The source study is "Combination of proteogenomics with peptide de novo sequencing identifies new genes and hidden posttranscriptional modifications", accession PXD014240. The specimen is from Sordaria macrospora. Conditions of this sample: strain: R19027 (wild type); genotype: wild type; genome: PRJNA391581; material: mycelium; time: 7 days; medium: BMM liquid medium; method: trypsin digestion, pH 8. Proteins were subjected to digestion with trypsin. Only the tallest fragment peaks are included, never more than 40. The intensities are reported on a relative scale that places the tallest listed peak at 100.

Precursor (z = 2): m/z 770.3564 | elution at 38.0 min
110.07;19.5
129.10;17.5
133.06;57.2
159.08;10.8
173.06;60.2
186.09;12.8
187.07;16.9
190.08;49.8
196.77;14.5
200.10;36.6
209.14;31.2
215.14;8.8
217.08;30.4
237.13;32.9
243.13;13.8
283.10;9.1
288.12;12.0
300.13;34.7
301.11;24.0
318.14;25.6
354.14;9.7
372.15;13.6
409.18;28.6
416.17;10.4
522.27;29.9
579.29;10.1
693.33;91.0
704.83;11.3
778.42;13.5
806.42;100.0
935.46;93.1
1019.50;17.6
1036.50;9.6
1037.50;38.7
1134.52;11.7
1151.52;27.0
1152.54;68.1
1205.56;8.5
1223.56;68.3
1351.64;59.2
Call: HVGDLGNLETDAQGN
Confidence: 99%
Also possible: -
Mods: none; Molecular formula: C62H98N20O26; Calculated monoisotopic mass: 1538.6961 Da; Share of listed intensity explained: 75%; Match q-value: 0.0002; From protein: Superoxide dismutase [Cu-Zn] (SMACR_05035, A0A8S9A5J0); Protein positions: 81-95; Species: Sordaria macrospora; Termini: one end was not made by the enzyme
Fragment ions:
110.07;19.5 <immonium H>
129.10;17.5 <?>
133.06;57.2 <y1+>
159.08;10.8 <int. DA-CO>
173.06;60.2 <y2-NH3+>
186.09;12.8 <int. QG>
187.07;16.9 <int. DA>
190.08;49.8 <y2+>
196.77;14.5 <?>
200.10;36.6 <int. AQ>
209.14;31.2 <a2+>
215.14;8.8 <int. LE-CO>
217.08;30.4 <int. TD>
237.13;32.9 <b2+>
243.13;13.8 <int. LE>
283.10;9.1 <?>
288.12;12.0 <int. TDA>
300.13;34.7 <y3-H2O+>
301.11;24.0 <y3-NH3+>
318.14;25.6 <y3+>
354.14;9.7 <?>
372.15;13.6 <y4-NH3+>
409.18;28.6 <b4+>
416.17;10.4 <int. TDAQ>
522.27;29.9 <b5+>
579.29;10.1 <b6+>
693.33;91.0 <b7+>
704.83;11.3 <?>
778.42;13.5 <a8+>
806.42;100.0 <b8+>
935.46;93.1 <b9+>
1019.50;17.6 <?>
1036.50;9.6 <b10+>
1037.50;38.7 <?>
1134.52;11.7 <b11-NH3+>
1151.52;27.0 <b11+>
1152.54;68.1 <?>
1205.56;8.5 <b12-NH3+>
1223.56;68.3 <?>
1351.64;59.2 <?>